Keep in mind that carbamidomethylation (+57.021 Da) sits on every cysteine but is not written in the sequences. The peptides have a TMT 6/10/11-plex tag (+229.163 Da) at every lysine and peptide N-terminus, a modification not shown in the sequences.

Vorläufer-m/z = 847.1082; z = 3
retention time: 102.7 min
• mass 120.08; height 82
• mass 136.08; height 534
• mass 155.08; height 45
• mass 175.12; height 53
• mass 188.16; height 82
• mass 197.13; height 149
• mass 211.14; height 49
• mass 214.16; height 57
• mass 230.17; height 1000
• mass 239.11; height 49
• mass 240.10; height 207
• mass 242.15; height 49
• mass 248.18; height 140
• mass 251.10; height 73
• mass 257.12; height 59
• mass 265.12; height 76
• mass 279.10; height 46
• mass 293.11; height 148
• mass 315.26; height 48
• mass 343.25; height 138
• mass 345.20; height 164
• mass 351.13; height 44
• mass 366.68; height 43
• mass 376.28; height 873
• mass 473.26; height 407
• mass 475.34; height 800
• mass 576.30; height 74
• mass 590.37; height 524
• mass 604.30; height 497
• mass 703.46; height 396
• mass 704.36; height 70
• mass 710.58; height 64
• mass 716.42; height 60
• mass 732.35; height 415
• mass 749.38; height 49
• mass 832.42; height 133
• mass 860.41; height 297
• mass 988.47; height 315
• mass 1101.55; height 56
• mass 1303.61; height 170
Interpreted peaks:
ion	m/z
imm. Y	136.08
internal-QL-CO	214.16
cleaved tag	230.17
internal-QL	242.15
internal-DY-CO	251.10
internal-QQ	257.12
internal-YE-CO	265.12
internal-DY	279.10
internal-YE	293.11
b1	345.20
y1	376.28
b2	473.26
y2	475.34
a3	576.30
y3	590.37
b3	604.30
y4	703.46
a4	704.36
b4	732.35
a5	832.42
b5	860.41
b6	988.47
b7	1101.55
b9	1303.61
Top candidate: DQMQQQLSDYEQLLDVK
Conf.: 0.99
Mods: only the fixed ones
Error: -0.5 ppm
Bond coverage: 12 of 16
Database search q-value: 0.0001
Protein match: Lamin-B1 (Lmnb1, P14733)
Location: 352-368
Species: Mus musculus
Neutral mass: 2538.303 Da

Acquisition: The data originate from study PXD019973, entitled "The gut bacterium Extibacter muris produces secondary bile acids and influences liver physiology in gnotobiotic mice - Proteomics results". Taxonomy: Mus musculus. Sample details: material: liver. Digestion: trypsin. These spectra were measured on Q Exactive HF.